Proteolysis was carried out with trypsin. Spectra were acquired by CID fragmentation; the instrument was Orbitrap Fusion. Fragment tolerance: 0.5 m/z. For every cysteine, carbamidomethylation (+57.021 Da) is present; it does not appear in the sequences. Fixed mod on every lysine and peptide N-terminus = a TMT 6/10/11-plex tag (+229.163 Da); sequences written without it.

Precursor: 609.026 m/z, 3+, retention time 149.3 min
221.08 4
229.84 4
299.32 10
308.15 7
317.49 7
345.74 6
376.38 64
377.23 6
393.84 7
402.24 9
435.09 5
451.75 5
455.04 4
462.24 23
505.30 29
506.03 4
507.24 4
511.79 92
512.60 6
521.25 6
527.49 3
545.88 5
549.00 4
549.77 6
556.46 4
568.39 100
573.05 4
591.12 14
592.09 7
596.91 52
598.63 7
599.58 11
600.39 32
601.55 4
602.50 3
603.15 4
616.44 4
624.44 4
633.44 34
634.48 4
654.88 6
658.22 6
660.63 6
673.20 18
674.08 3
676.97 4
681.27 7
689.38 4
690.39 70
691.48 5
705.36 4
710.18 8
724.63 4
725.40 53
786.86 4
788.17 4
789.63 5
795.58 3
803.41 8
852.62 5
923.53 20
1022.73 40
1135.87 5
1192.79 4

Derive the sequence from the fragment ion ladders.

The 3+ precursor ion, m/z 609.026, has neutral mass 1824.056 Da.

With water plus a proton (19.018) as the starting point, the y ladder from the C-terminus reads:
y1 376.38: +357.36 = K(+229.16)
y2 505.30: +128.92 = E
y3 633.44: +128.14 = Q
y4 690.39: +56.95 = G
y5 803.41: +113.02 = L/I
Intact peptide (MH+) less the final y ion: 1021.65 = an unresolved gap

b series, read from the N-terminus, beginning at a proton (1.007):
b? 705.36: +704.35 = an unresolved gap
b? 852.62: +147.26 = F
b? 923.53: +70.91 = A
b? 1022.73: +99.20 = V
b? 1135.87: +113.14 = L/I
b? 1192.79: +56.92 = G
From the last b ion up to MH+ less water: 614.26 = an unresolved gap

Together the steps give <704.35>FAVLGQEK, with each open stretch written as its mass. L stands for leucine or isoleucine, which have the same mass.

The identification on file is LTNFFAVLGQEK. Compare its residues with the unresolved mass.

- [TMT6plex]-LTNF: calculated 704.406, observed 704.35
Whole peptide: calculated 1824.055 Da, measured 1824.056.

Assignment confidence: 0.99
Assignments: y1 at 376.38, y1 13C at 377.23, y5++ at 402.24, y6++ at 451.75, b6++ at 462.24, y2 at 505.30, b7++ at 511.79, b8++ at 568.39, b9++ at 596.91, y3 at 633.44, y4-NH3 at 673.20, y4-NH3 13C at 674.08, y4 at 690.39, b4 at 705.36, b11++ at 725.40, y5 at 803.41, b5 at 852.62, b6 at 923.53, b7 at 1022.73, b8 at 1135.87, b9 at 1192.79